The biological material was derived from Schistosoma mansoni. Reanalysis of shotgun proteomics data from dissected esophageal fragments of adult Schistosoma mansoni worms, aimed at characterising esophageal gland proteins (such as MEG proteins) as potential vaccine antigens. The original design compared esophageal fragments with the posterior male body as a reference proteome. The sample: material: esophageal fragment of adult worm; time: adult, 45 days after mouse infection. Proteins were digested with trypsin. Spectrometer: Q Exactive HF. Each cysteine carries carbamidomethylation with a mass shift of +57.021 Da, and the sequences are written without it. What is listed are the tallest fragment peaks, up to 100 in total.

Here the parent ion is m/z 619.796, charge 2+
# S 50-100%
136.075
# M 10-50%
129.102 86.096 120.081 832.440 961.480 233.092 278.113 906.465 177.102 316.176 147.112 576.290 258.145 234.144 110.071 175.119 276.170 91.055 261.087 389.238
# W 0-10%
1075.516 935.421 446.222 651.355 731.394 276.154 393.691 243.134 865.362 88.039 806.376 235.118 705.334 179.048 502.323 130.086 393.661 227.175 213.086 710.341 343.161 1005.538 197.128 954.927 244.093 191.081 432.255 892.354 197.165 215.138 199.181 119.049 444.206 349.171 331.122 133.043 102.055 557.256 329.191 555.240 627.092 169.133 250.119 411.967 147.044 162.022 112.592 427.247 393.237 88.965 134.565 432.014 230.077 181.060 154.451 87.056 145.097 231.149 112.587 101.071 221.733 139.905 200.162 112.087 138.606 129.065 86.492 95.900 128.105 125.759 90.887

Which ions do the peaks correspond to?
y1 +K at 147.112, y2 +E at 276.154, y3 +L at 389.238, y4 +L at 502.323, y6 +ND at 731.394, y7 +T at 832.440, y8 +E at 961.480, y9 +N at 1075.516, b2 +YN at 278.113, y1-H2O at 129.102, y1-NH3 at 130.086, y2-H2O at 258.145, b2-NH3 at 261.087, a2 at 250.119, TND internal at 331.122, NDL internal at 343.161, TNDL internal at 444.206, imm L/I at 86.096, imm N at 87.056, imm D at 88.039, imm E at 102.055, imm Y at 136.075

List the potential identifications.
YNETNDLLEK
Estimated confidence: very high
Probable co-eluting peptide: HPVPVYDISGR (2+), giving y1 at 175.119, b2 at 235.118, y4 at 432.255, y6 at 710.341, y8 at 906.465, y9 at 1005.538